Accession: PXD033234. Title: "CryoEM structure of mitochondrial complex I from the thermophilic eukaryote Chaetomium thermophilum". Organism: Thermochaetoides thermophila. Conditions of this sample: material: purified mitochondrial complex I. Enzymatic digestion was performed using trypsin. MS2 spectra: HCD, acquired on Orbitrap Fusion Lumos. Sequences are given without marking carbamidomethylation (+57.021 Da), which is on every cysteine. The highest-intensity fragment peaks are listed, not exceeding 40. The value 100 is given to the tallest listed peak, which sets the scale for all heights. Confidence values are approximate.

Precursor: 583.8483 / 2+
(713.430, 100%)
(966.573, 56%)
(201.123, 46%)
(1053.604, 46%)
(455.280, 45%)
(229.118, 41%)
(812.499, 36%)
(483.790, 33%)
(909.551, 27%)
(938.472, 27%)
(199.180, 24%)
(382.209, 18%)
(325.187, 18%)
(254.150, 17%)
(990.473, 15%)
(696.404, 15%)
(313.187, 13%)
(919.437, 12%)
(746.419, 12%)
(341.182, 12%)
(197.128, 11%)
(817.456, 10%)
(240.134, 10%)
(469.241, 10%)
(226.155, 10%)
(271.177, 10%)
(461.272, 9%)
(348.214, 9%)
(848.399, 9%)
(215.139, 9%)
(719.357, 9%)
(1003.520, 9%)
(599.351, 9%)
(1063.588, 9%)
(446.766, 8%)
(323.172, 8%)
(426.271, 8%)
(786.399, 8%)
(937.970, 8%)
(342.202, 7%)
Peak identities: 197.128 -> internal PV, 201.123 -> b2, 240.134 -> b3-H2O, 254.150 -> internal GPV, 271.177 -> y2-NH3, 325.187 -> internal PVQ, 341.182 -> internal SGPV, 348.214 -> y6-H2O++, 382.209 -> internal GPVQ, 446.766 -> y8-NH3++, 455.280 -> y8++, 483.790 -> y9++, 696.404 -> y6-NH3, 713.430 -> y6, 812.499 -> y7, 909.551 -> y8, 966.573 -> y9, 1053.604 -> y10
Top candidate: LSGPVQPSLLR, probability 98%
Modifications: none
Chemical formula: C52H91N15O15
Theoretical neutral mass: 1165.6819 Da
Mass error: +0.1 ppm
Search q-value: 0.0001
Protein's organism: Chaetomium thermophilum
Observed mass: 1165.682 Da
Residues whose order the peaks leave open: Q6-R11
Likely co-fragmented peptide: YGEAFEVVPR [z=2] - 599.351 -> y5, 746.419 -> y6, 817.456 -> y7, 1003.520 -> y9